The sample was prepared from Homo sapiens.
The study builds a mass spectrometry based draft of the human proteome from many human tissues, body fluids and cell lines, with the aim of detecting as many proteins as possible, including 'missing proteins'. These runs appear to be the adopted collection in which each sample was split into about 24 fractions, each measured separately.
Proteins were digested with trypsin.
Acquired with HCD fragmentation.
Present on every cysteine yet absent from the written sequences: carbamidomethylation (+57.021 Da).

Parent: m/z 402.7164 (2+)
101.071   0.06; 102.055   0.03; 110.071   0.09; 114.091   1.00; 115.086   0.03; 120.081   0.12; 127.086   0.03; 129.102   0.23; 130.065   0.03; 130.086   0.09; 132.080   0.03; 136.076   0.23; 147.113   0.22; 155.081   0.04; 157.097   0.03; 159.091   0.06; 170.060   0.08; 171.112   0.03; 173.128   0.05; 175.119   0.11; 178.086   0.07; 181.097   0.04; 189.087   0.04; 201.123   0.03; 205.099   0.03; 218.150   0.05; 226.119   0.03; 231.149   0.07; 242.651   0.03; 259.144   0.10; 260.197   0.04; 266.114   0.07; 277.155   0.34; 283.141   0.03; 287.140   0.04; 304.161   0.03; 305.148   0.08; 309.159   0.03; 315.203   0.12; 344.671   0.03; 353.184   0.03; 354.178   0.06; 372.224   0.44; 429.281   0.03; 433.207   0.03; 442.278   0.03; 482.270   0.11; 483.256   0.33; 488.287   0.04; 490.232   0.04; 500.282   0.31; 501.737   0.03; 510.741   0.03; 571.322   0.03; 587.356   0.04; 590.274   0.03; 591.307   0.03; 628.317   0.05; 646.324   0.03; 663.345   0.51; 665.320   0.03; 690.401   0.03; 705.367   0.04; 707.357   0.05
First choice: [Acetyl]-VYQGPAK (almost certain)
PTMs: acetylation on the N-terminus; Formula: C37H57N9O11; Calculated mass: 803.4178 Da; Mass error: +0.6 ppm; Explained intensity: 70%; Backbone bonds with an ion: 6 of 6; Protein: Peroxisomal multifunctional enzyme type 2 (HSD17B4, P51659); Residues the ladder does not order: none
Fragment ions:
101.071   0.06 imm. Q; 102.055   0.03 ?; 110.071   0.09 ?; 114.091   1.00 a1+; 115.086   0.03 ?; 120.081   0.12 ?; 127.086   0.03 GP-CO internal; 129.102   0.23 y1-H2O+; 130.065   0.03 ?; 130.086   0.09 y1-NH3+; 132.080   0.03 ?; 136.076   0.23 imm. Y; 147.113   0.22 y1+; 155.081   0.04 GP internal; 157.097   0.03 ?; 159.091   0.06 ?; 170.060   0.08 ?; 171.112   0.03 ?; 173.128   0.05 ?; 175.119   0.11 ?; 178.086   0.07 ?; 181.097   0.04 ?; 189.087   0.04 ?; 201.123   0.03 y2-NH3+; 205.099   0.03 ?; 218.150   0.05 y2+; 226.119   0.03 GPA internal; 231.149   0.07 ?; 242.651   0.03 ?; 259.144   0.10 ?; 260.197   0.04 ?; 266.114   0.07 ?; 277.155   0.34 a2+; 283.141   0.03 QGP internal; 287.140   0.04 b2-H2O+; 304.161   0.03 ?; 305.148   0.08 b2+; 309.159   0.03 ?; 315.203   0.12 y3+; 344.671   0.03 ?; 353.184   0.03 ?; 354.178   0.06 QGPA internal; 372.224   0.44 y4+; 429.281   0.03 ?; 433.207   0.03 b3+; 442.278   0.03 ?; 482.270   0.11 ?; 483.256   0.33 y5-NH3+; 488.287   0.04 ?; 490.232   0.04 b4+; 500.282   0.31 y5+; 501.737   0.03 ?; 510.741   0.03 ?; 571.322   0.03 ?; 587.356   0.04 ?; 590.274   0.03 ?; 591.307   0.03 ?; 628.317   0.05 ?; 646.324   0.03 y6-NH3+; 663.345   0.51 y6+; 665.320   0.03 ?; 690.401   0.03 ?; 705.367   0.04 ?; 707.357   0.05 ?